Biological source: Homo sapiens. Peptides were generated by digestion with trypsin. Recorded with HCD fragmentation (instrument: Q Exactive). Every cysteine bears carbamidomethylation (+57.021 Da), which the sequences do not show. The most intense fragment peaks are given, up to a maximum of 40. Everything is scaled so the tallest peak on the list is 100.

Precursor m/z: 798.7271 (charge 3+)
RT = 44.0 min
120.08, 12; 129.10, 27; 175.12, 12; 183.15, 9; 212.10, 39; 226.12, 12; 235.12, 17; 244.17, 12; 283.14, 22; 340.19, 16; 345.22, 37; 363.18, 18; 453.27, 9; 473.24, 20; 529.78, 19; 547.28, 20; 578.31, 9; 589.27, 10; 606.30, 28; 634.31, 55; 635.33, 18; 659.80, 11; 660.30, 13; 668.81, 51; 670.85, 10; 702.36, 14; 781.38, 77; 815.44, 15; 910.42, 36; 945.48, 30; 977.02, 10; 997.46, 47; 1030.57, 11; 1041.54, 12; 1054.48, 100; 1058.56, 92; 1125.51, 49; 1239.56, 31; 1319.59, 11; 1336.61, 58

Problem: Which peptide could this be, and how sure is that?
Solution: DKPHQPLELPNAGSEFSSDLGR
P(correct): 95%

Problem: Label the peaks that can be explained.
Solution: y10 1054.48, b9 1058.56, y7 781.38, y13 1336.61, y6 634.31, y13^2 668.81, y11 1125.51, y9 997.46, PN internal 212.10, y3 345.22, y8 910.42, y12 1239.56, b8 945.48, b5 606.30, PNA internal 283.14, b8^2 473.24, y5 547.28, b9^2 529.78, b11^2 635.33, PHQ internal 363.18, PH internal 235.12, PLE internal 340.19, PHQPLE internal 702.36, y13-NH3^2 660.30, y1 175.12, b9-NH3 1041.54, imm. F 120.08, b2-H2O 226.12, y13-H2O^2 659.80, a9 1030.57, y13-NH3 1319.59, b5-NH3 589.27, b12^2 670.85, b10^2 578.31, PLEL internal 453.27

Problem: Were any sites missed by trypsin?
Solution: No, none.

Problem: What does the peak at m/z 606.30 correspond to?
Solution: mz=606.30; ion=b5; description=the first 5 residues (DKPHQ), charge 1+